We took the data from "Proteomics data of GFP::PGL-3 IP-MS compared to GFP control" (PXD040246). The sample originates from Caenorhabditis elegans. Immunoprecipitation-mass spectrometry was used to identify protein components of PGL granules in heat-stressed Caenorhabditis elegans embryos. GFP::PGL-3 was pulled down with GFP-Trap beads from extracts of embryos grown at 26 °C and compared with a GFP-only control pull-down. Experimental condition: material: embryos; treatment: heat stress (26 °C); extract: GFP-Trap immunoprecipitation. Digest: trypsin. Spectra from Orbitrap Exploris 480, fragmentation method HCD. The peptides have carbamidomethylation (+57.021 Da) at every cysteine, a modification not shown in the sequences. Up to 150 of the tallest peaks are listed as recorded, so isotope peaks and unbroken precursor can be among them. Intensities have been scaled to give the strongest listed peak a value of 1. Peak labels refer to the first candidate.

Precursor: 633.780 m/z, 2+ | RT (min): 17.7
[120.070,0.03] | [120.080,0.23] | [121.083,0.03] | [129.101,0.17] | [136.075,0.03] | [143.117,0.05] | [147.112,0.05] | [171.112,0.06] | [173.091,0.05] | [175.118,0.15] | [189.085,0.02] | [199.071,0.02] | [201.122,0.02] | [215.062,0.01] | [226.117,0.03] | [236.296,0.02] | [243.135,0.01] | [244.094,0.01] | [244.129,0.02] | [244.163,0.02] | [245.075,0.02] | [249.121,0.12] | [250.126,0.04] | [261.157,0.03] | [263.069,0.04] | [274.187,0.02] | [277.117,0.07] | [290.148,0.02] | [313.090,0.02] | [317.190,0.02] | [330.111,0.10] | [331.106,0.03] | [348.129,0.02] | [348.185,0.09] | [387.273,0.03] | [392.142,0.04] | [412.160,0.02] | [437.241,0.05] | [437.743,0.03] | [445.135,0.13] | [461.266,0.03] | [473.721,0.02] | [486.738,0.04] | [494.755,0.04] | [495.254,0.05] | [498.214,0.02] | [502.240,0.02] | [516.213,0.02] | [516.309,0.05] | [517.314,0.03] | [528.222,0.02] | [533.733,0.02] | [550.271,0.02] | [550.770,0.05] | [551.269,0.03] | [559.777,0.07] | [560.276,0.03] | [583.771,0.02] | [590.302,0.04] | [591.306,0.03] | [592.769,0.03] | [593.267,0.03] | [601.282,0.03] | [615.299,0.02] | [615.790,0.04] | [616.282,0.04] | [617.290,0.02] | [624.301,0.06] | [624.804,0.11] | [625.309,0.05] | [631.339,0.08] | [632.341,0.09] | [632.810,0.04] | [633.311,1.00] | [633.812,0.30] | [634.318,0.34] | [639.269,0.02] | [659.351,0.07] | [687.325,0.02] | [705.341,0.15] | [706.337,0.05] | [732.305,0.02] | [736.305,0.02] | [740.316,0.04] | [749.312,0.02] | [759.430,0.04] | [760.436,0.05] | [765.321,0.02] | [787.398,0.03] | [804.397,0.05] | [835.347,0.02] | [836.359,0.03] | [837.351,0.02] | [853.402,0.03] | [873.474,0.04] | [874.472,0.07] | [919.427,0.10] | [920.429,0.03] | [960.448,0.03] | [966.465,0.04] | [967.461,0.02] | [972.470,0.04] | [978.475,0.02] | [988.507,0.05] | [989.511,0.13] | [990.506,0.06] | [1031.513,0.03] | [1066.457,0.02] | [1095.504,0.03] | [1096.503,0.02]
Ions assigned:
ion	m/z
y1 +K	147.112
y2 +N	261.157
y3 +S	348.185
y4 +L	461.266
y5 +E	590.302
y6 +D	705.341
y7 +V	804.397
y8 +D	919.427
y9 +M(+15.99)	1066.457
y9++	533.733
b3 +EAM(+15.99)	348.129
y1-H2O	129.101
y2-NH3	244.129
y6-H2O	687.325
b3-H2O	330.111
b4-H2O	445.135
b5-CH4SO	498.214
a2	173.091
y5 isotope	591.306
y8 isotope	920.429
Top candidate: EAM(+15.99)DVDELSNK, probability 0.99
Theoretical neutral mass: 1265.5445 Da | Intensity explained: 19% | Bonds covered: 9 of 10 | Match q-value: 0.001 | Neutral mass: 1265.545 Da | Stretches of unproven order: E1-A2